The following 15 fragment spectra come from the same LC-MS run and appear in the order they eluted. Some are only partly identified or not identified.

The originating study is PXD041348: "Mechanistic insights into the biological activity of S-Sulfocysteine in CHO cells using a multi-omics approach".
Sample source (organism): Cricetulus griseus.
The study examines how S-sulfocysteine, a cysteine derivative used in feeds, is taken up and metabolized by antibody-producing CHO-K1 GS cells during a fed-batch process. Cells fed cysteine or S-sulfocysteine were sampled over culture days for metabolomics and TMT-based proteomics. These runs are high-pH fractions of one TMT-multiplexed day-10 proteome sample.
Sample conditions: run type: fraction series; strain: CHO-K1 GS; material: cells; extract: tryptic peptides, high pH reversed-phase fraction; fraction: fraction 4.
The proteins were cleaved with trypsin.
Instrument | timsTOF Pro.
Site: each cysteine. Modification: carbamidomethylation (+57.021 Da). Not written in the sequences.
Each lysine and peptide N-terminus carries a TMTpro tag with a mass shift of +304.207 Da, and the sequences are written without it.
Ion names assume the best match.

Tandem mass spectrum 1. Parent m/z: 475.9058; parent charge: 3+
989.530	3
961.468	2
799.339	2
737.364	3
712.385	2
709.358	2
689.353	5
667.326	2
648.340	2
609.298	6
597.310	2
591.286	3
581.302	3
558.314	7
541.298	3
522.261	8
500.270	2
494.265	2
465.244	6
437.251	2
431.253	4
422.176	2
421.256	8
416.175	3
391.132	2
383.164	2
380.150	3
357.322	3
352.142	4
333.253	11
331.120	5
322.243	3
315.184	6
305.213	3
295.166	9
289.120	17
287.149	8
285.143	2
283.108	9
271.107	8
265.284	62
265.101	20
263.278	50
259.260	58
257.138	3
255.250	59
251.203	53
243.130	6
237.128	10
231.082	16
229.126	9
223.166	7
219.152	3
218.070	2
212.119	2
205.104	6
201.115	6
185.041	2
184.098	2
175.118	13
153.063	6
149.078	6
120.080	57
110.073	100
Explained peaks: [(110.073, "H immonium"), (120.080, "F immonium"), (175.118, "y(1)"), (305.213, "tag ion"), (416.175, "internal MHF"), (421.256, "y(3)"), (437.251, "a(1)"), (465.244, "b(1)"), (494.265, "a(2)"), (522.261, "b(2)"), (558.314, "y(4)"), (581.302, "a(3)"), (591.286, "b(3)-18"), (609.298, "b(3)"), (689.353, "y(5)"), (709.358, "a(4)"), (737.364, "b(4)"), (961.468, "y(8)")]
Assignment: CGSQMHFVR, very likely
Molecular formula: C54[13C]7H97N17[15N]2O16S2
Mass error: -1.5 ppm
Backbone bonds with an ion: 7 of 8
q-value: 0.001
Order not shown by the fragments: F7-V8

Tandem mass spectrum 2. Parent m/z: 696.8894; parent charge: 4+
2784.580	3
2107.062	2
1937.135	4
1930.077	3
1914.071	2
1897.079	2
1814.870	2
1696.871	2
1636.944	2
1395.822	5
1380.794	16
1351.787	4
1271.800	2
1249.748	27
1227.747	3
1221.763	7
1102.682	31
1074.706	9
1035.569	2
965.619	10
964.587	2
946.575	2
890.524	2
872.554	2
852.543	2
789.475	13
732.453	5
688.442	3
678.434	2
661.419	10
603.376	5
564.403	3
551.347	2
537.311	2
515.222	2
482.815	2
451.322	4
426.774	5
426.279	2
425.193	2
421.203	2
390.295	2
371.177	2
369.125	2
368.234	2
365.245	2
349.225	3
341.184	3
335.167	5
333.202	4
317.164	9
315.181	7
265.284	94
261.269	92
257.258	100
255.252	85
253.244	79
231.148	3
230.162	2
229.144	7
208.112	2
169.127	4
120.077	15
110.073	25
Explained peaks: none
Assignment: not identified

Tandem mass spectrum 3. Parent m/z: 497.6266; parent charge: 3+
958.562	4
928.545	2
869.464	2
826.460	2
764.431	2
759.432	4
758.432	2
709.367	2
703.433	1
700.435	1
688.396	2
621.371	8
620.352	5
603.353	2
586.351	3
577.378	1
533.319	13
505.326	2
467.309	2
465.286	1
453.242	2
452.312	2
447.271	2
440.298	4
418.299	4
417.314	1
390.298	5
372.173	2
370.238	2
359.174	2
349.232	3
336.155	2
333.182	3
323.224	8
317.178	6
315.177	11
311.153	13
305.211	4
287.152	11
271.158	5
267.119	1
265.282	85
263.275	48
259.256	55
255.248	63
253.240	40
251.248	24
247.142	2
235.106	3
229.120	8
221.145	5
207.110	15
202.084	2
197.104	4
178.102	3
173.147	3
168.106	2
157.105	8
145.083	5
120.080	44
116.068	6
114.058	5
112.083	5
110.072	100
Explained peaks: none
Assignment: no confident match

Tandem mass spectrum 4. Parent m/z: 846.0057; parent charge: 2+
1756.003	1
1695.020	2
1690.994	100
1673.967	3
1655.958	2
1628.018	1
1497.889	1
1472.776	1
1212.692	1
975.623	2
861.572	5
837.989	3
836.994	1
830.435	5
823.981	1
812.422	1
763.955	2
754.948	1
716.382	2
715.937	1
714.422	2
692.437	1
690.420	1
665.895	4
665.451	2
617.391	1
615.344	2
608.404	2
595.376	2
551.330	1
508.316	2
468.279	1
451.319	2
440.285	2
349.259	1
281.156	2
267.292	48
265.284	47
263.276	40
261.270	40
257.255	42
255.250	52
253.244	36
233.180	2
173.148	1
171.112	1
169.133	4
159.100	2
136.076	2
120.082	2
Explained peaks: [(120.082, "F immonium"), (136.076, "Y immonium"), (440.285, "a(1)"), (451.319, "y(1)"), (468.279, "b(1)"), (615.344, "b(2)"), (665.451, "y(3)"), (812.422, "b(4)-18"), (830.435, "b(4)"), (836.994, "prec-18^2"), (861.572, "y(5)"), (975.623, "y(6)"), (1690.994, "prec")]
Assignment: YFTNPVLTK, likely

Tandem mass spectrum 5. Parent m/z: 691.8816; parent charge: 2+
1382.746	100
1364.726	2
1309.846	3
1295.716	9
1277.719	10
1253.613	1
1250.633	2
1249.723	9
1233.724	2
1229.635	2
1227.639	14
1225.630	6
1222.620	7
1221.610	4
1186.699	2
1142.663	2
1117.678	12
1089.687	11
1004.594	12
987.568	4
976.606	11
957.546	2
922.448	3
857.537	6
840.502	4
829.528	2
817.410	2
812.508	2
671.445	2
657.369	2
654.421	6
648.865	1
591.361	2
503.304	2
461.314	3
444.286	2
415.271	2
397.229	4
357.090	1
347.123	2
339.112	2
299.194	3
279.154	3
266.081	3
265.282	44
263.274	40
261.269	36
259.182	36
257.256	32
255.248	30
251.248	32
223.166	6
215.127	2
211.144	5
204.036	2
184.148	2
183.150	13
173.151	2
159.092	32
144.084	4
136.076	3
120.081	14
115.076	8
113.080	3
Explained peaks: [(120.081, "F immonium"), (159.092, "W immonium"), (266.081, "y(2)"), (461.314, "b(1)"), (654.421, "b(3)-17"), (671.445, "b(3)"), (840.502, "b(4)-17"), (857.537, "b(4)"), (922.448, "y(7)"), (976.606, "a(5)"), (987.568, "b(5)-17"), (1004.594, "b(5)"), (1089.687, "a(6)"), (1117.678, "b(6)"), (1249.723, "a(7)"), (1277.719, "b(7)"), (1382.746, "prec")]
Assignment: RPLWFICS, likely

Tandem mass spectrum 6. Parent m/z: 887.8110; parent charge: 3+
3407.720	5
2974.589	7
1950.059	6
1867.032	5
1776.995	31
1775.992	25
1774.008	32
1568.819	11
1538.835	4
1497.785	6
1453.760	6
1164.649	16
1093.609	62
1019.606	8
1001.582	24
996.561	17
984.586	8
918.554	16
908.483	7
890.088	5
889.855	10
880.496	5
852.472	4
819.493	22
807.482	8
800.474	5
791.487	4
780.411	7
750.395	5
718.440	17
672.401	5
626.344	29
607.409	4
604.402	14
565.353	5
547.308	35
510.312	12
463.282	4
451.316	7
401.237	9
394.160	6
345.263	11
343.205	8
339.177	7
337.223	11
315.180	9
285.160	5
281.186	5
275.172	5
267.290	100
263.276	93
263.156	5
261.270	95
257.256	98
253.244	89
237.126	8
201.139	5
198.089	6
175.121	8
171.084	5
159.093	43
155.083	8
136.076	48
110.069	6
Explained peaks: [(136.076, "Y immonium"), (159.093, "W immonium"), (175.121, "y(1)"), (394.160, "internal TYE"), (547.308, "y(10)^2"), (604.402, "b(3)"), (718.440, "b(4)"), (819.493, "b(5)"), (918.554, "b(6)"), (996.561, "y(9)"), (1001.582, "b(7)-18"), (1019.606, "b(7)"), (1093.609, "y(10)"), (1164.649, "y(11)"), (1497.785, "b(10)"), (1568.819, "b(11)")]
Assignment: VSINTVTYEWAPPVQNQALAR, very likely
Molecular formula: C114[13C]7H190N30[15N]2O35
Mass error: -5.1 ppm
Backbone bonds with an ion: 9 of 20
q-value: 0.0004
Organism: Cricetulus griseus
Order not shown by the fragments: V1-I3, Y8-W10, P13-A20

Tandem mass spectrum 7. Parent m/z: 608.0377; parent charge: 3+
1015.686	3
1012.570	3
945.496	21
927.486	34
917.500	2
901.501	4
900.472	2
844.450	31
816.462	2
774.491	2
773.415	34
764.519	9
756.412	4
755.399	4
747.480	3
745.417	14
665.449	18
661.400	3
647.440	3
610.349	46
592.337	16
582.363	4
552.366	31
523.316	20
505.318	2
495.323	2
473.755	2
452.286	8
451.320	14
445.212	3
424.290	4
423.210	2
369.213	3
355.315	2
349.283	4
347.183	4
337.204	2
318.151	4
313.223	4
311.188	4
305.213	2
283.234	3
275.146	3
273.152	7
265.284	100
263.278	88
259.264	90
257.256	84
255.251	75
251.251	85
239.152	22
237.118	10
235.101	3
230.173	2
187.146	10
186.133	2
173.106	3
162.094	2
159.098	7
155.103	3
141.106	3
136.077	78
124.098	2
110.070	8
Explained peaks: [(136.077, "Y immonium"), (305.213, "tag ion"), (424.290, "a(1)"), (451.320, "y(1)"), (452.286, "b(1)"), (495.323, "a(2)"), (523.316, "b(2)"), (552.366, "y(2)"), (582.363, "a(3)"), (592.337, "b(3)-18"), (610.349, "b(3)"), (647.440, "y(3)-18"), (665.449, "y(3)"), (745.417, "a(4)"), (755.399, "b(4)-18"), (764.519, "y(4)"), (773.415, "b(4)"), (844.450, "b(5)"), (917.500, "a(6)"), (927.486, "b(6)-18"), (945.496, "b(6)")]
Assignment: FASYATIVLTK, near certain
Molecular formula: C74[13C]14H142N14[15N]4O22
Mass error: +0.9 ppm
Backbone bonds with an ion: 10 of 10
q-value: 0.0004
Order not shown by the fragments: none

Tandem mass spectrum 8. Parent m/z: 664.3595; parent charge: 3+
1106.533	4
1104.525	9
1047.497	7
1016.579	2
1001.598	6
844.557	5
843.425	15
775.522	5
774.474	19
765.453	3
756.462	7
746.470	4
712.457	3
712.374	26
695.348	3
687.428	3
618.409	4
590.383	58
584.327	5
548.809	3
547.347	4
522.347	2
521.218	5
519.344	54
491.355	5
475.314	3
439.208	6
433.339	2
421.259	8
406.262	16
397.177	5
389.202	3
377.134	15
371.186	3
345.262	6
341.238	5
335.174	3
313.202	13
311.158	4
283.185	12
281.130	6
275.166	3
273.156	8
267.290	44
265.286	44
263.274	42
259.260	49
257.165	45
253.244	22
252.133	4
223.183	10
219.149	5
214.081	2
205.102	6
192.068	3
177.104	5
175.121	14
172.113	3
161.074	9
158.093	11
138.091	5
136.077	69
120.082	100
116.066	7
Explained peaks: [(120.082, "F immonium"), (136.077, "Y immonium"), (158.093, "y(1)-17"), (175.121, "y(1)"), (257.165, "y(2)-17"), (406.262, "b(1)"), (421.259, "y(3)"), (491.355, "a(2)"), (519.344, "b(2)"), (584.327, "y(4)"), (590.383, "b(3)"), (687.428, "b(4)"), (695.348, "y(6)-17"), (712.374, "y(6)"), (746.470, "a(5)"), (756.462, "b(5)-18"), (774.474, "b(5)"), (843.425, "y(7)"), (1001.598, "b(8)"), (1047.497, "y(9)"), (1104.525, "y(10)")]
Assignment: TLAPSLGGFMGAYFVR, near certain
Molecular formula: C87[13C]7H144N20[15N]2O23S
Mass error: -5.2 ppm
Backbone bonds with an ion: 13 of 15
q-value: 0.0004
Organism: Cricetulus griseus
Order not shown by the fragments: G11-A12, F14-V15

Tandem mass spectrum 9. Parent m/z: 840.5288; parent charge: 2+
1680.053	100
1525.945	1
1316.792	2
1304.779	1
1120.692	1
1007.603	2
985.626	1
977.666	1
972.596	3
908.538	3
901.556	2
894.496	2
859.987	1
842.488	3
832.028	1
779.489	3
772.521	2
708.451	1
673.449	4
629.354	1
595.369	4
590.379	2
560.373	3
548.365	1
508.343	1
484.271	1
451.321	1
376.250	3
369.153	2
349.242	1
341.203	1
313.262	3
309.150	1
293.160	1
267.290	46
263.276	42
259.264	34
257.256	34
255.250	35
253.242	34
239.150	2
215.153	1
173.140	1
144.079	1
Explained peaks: [(376.250, "b(1)"), (451.321, "y(1)"), (508.343, "y(2)"), (560.373, "b(3)"), (595.369, "y(3)"), (673.449, "b(4)"), (708.451, "y(4)"), (772.521, "b(5)"), (779.489, "y(5)"), (832.028, "prec-17^2"), (901.556, "b(6)"), (908.538, "y(6)"), (972.596, "b(7)"), (1007.603, "y(7)"), (1120.692, "y(8)"), (1680.053, "prec")]
Assignment: ALAIVEALSGK, very likely
Molecular formula: C64[13C]14H136N14[15N]4O21
Mass error: -2.9 ppm
Backbone bonds with an ion: 9 of 10
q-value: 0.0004
Organism: Cricetulus griseus
Order not shown by the fragments: L2-A3

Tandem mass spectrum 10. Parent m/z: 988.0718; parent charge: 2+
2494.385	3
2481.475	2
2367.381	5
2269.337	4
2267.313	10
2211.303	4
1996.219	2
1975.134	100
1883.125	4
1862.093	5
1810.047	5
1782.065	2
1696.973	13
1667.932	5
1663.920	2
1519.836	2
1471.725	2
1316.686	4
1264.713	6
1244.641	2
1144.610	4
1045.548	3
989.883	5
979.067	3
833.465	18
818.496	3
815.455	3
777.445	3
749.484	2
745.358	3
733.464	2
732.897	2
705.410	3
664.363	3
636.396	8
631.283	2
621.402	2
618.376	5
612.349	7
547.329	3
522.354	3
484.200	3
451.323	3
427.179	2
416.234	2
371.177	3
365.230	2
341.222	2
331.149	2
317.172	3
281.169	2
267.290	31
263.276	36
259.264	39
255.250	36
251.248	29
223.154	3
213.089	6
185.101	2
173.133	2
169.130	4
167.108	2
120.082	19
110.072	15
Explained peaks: [(110.072, "H immonium"), (120.082, "F immonium"), (416.234, "y(3)"), (612.349, "y(5)"), (979.067, "prec-18^2"), (1264.713, "b(10)"), (1696.973, "b(14)"), (1782.065, "a(15)"), (1810.047, "b(15)"), (1975.134, "prec")]
Assignment: LAATAFISQGVPVHLF, long shot

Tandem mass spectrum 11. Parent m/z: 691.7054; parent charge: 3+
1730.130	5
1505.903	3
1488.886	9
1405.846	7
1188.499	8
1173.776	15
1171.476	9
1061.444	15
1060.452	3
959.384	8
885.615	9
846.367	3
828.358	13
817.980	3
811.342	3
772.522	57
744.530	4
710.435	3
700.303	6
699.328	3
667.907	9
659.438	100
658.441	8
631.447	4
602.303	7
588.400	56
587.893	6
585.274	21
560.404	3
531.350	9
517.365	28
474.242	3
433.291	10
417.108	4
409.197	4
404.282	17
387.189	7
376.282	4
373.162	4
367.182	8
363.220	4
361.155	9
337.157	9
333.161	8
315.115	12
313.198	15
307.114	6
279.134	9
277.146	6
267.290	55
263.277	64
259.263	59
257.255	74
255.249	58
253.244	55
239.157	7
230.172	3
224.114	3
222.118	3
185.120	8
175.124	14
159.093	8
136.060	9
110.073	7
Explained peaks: [(361.155, "internal QTM"), (376.282, "a(1)"), (404.282, "b(1)"), (474.242, "y(4)"), (517.365, "b(2)"), (560.404, "a(3)"), (585.274, "y(5)-17"), (588.400, "b(3)"), (602.303, "y(5)"), (631.447, "a(4)"), (659.438, "b(4)"), (699.328, "y(6)-18"), (700.303, "y(6)-17"), (744.530, "a(5)"), (772.522, "b(5)"), (811.342, "y(7)-17"), (828.358, "y(7)"), (885.615, "b(6)"), (959.384, "y(8)"), (1060.452, "y(9)"), (1171.476, "y(10)-17"), (1188.499, "y(10)")]
Assignment: VIAALLQTME(-h2o)DQGNQR, toss-up; VIAALLQT(-h2o)MEDQGNQR, long shot; VIAALLQTMED(-h2o)QGNQR, long shot

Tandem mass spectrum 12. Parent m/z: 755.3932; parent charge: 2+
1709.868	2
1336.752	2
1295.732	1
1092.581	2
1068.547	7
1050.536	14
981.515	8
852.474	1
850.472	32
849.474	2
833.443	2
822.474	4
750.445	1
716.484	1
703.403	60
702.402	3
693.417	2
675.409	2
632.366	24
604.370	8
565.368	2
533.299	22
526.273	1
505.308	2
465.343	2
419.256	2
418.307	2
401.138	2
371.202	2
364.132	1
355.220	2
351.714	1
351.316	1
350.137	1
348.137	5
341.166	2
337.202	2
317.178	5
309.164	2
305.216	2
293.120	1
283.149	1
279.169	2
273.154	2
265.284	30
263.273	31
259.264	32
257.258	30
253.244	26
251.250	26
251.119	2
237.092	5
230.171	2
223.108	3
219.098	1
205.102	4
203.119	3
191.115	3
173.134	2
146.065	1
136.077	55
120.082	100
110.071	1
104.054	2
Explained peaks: [(104.054, "M immonium"), (120.082, "F immonium"), (136.077, "Y immonium"), (279.169, "y(2)"), (305.216, "tag ion"), (419.256, "b(1)"), (505.308, "a(2)"), (533.299, "b(2)"), (604.370, "a(3)"), (632.366, "b(3)"), (675.409, "a(4)"), (703.403, "b(4)"), (822.474, "a(5)"), (833.443, "b(5)-17"), (850.472, "b(5)"), (981.515, "b(6)"), (1050.536, "b(7)-18"), (1068.547, "b(7)")]
Assignment: NNVAFMSYFL, near certain
Molecular formula: C65[13C]7H105N13[15N]2O18S
Mass error: +4.0 ppm
Backbone bonds with an ion: 8 of 9
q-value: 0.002
Order not shown by the fragments: F9-L10

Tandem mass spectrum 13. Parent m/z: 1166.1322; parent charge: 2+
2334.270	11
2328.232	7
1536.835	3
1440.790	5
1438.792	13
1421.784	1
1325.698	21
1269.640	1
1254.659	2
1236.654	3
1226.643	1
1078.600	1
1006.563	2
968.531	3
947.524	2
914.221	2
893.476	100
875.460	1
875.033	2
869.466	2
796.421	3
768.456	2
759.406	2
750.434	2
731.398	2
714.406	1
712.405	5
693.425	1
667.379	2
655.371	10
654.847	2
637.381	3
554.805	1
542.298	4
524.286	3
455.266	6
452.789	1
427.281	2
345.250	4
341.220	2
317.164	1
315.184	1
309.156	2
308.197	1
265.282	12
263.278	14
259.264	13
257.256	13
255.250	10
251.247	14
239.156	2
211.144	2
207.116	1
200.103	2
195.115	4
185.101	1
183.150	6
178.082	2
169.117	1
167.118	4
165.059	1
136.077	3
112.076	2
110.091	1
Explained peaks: [(136.077, "Y immonium"), (183.150, "internal LP-28"), (200.103, "internal QA"), (211.144, "internal LP"), (308.197, "internal LPP"), (455.266, "internal PPLF"), (542.298, "internal PPLFS"), (667.379, "b(3)"), (796.421, "y(7)"), (875.460, "y(8)-18"), (893.476, "y(8)"), (968.531, "b(6)"), (1006.563, "y(9)"), (1236.654, "b(9)-18"), (1254.659, "b(9)"), (1325.698, "b(10)"), (1421.784, "b(11)-17"), (1438.792, "b(11)")]
Assignment: QYASLTGTQALPPLFSLGY, very likely
Molecular formula: C103[13C]7H168N22[15N]2O31
Mass error: +0.7 ppm
Backbone bonds with an ion: 6 of 18
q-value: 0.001
Order not shown by the fragments: Q1-A3, S4-T6, G7-Q9, P13-Y19

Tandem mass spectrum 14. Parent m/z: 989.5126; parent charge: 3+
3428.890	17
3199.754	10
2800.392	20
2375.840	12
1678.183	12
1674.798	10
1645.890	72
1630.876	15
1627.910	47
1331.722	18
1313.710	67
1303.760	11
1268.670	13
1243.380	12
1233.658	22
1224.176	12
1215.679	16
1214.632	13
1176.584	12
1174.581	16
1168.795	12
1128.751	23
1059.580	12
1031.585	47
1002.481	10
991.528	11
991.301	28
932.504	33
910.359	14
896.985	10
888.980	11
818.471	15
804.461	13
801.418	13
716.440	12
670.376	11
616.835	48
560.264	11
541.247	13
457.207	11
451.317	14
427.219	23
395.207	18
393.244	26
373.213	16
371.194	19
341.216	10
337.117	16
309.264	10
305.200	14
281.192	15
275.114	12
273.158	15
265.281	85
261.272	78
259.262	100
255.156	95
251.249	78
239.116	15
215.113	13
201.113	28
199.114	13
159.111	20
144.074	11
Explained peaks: [(371.194, "y(3)-17"), (818.471, "b(4)"), (932.504, "b(5)"), (1031.585, "b(6)"), (1174.581, "y(11)"), (1214.632, "b(8)-18"), (1313.710, "b(9)-18"), (1331.722, "b(9)"), (1645.890, "b(12)")]
Assignment: IWDVNVNSVVNTFPMGSSVLDQQL, very likely
Molecular formula: C126[13C]7H209N31[15N]2O41S
Mass error: -0.7 ppm
Backbone bonds with an ion: 6 of 23
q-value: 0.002
Order not shown by the fragments: I1-V4, N7-V9, V10-T12, P14-L24

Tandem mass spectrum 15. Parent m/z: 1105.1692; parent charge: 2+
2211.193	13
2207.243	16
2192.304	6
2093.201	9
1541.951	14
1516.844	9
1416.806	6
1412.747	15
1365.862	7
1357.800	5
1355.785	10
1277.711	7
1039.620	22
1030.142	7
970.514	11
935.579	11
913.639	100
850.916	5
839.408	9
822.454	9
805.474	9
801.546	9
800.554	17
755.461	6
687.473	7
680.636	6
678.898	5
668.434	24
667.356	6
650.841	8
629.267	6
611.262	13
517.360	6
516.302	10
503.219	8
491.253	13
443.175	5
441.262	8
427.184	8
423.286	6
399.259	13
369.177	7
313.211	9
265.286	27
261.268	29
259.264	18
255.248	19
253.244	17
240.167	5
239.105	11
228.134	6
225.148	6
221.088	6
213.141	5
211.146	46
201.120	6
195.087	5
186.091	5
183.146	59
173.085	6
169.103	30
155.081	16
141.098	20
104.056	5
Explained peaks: [(441.262, "y(4)-17"), (517.360, "b(2)"), (629.267, "internal PANCVS"), (668.434, "y(6)"), (687.473, "b(4)"), (755.461, "y(7)"), (800.554, "b(5)"), (913.639, "b(6)"), (1355.785, "b(10)")]
Assignment: IVGLIIPANCVSPLVNLL, very likely
Molecular formula: C96[13C]7H178N22[15N]2O26S
Mass error: -0.1 ppm
Backbone bonds with an ion: 7 of 17
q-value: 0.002
Order not shown by the fragments: I1-V2, G3-L4, P7-C10, P13-L18